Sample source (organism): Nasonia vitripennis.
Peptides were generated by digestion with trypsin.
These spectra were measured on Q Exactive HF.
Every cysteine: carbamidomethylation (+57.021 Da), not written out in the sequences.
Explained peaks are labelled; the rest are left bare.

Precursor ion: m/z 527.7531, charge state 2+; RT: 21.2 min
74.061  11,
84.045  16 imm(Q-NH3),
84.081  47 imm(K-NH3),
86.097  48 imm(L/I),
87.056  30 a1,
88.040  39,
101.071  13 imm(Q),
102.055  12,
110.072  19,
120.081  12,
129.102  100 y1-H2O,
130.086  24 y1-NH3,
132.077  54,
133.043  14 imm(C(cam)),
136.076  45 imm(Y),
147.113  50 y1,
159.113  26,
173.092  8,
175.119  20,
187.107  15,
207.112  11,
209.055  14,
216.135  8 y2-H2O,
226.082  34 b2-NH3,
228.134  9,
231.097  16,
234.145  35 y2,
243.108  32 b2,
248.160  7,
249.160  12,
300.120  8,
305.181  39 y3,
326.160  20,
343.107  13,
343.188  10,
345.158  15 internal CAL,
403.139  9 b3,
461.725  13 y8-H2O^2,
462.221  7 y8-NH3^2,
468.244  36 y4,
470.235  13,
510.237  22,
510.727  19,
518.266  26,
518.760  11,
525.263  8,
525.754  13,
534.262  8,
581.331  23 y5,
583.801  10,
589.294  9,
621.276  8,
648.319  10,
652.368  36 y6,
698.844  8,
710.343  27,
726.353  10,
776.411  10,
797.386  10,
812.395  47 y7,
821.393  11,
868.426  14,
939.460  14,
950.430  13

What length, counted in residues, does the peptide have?
Residues: 9.

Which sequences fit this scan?
NQCALYASK
Confidence: 99%
Further peaks fit a co-eluting peptide: VSTEVQAAAHDAQQK [z=3] - b2 187.107, y5 589.294, y6 726.353, y7 797.386, y8 868.426, y9 939.460